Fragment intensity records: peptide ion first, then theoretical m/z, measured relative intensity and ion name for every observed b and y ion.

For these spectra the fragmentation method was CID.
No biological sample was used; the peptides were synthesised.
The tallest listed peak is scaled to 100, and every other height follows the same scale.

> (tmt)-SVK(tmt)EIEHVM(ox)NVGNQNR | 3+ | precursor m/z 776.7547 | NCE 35
451.789	29	b4++
474.719	14	y8++
508.331	29	b5++
572.853	57	b6++
588.285	29	y5
592.783	29	y10++
641.382	100	b7++
690.916	100	b8++
713.846	14	y12++
801.396	14	y7
821.455	14	b10++
870.990	14	b11++
948.432	29	y8
1077.573	29	b15++
1144.698	14	b6

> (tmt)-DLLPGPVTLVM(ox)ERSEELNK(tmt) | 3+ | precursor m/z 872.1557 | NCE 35
345.197	25	b1
376.276	17	y1
458.281	33	b2
552.814	8	y7++
571.365	58	b3
603.403	8	y3
732.445	8	y4
822.492	25	b6
942.011	17	b15++
948.520	8	y6
1006.532	17	b16++
1022.608	100	b8
1135.692	25	b9

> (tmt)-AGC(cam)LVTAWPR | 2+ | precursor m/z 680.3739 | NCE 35
272.172	16	y2
301.207	20	b1
358.229	8	b2
458.251	19	y3
518.259	34	b3
529.288	14	y4
530.274	6	y9++
630.336	44	y5
631.344	53	b4
729.404	30	y6
730.412	52	b5
831.460	37	b6
842.488	21	y7
902.497	100	b7
1002.519	13	y8
1059.540	61	y9
1088.576	50	b8
1185.629	8	b9

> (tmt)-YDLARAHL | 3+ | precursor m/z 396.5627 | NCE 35
132.102	5	y1
269.161	1	y2
284.172	4	y5++
340.198	2	y3
340.714	43	y6++
424.745	8	b5++
460.264	14	b6++
496.299	3	y4
508.260	39	b2
528.793	100	b7++
567.336	4	y5
621.345	3	b3

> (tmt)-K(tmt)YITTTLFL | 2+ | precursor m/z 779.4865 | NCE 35
279.170	2	y2
482.815	4	b4++
533.339	13	b5++
583.863	70	b6++
587.428	2	b1
640.405	100	b7++
695.397	1	y6
713.939	60	b8++
750.491	3	b2
863.576	4	b3
964.623	2	b4
1065.671	3	b5
1166.719	4	b6
1279.803	4	b7

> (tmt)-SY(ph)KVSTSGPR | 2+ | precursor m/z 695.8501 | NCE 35
272.172	18	y2
329.193	35	y3
416.225	38	y4
488.241	7	b6++
517.273	38	y5
531.757	7	b7++
560.232	3	b2
604.305	54	y6
608.794	19	b9++
688.327	100	b3
703.373	14	y7
787.395	57	b4
831.468	2	y8
874.427	9	b5
975.475	4	b6
1062.507	6	b7
1074.498	1	y9
1119.528	17	b8
1216.581	22	b9

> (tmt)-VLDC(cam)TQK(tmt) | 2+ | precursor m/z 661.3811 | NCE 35
329.239	24	b1
376.276	24	y1
383.210	3	y4++
440.723	2	y5++
442.323	17	b2
504.334	10	y2
557.350	100	b3
605.382	12	y3
717.380	7	b4
765.413	96	y4
818.428	6	b5
880.440	31	y5
946.487	13	b6
993.524	44	y6

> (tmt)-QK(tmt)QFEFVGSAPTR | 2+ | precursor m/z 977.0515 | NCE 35
358.229	12	b1
373.219	25	y3
417.727	12	y8++
444.257	12	y4
531.289	12	y5
588.310	44	y6
619.812	12	y11++
633.866	31	b6++
683.400	31	b7++
687.378	38	y7
711.911	19	b8++
715.487	50	b2
755.427	31	b9++
790.945	50	b10++
798.441	81	y12++
834.447	100	y8
839.472	6	b11++
843.545	50	b3
889.996	94	b12++
990.614	12	b4
1110.558	31	y10
1119.656	75	b5
1238.616	50	y11
1266.725	44	b6
1365.793	56	b7
1422.815	19	b8
1509.847	19	b9
1580.884	50	b10
1595.874	25	y12
1778.984	100	b12

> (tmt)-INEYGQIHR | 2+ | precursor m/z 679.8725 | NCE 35
312.178	7	y2
343.254	32	b1
425.262	7	y3
457.297	21	b2
553.320	4	y4
586.340	89	b3
592.817	32	b8++
610.342	25	y5
749.403	18	b4
773.405	86	y6
806.425	11	b5
902.448	21	y7
934.483	75	b6
1016.491	100	y8
1047.567	89	b7
1184.626	75	b8

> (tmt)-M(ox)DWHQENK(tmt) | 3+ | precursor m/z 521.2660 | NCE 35
374.214	5	y4++
376.276	12	y1
377.206	4	b1
408.189	9	b4++
442.743	14	y5++
472.218	21	b5++
490.319	27	y2
492.233	54	b2
535.783	100	y6++
536.740	21	b6++
593.296	4	y7++
593.761	2	b7++
619.361	29	y3
678.312	5	b3
747.420	25	y4
815.371	9	b4
884.479	7	y5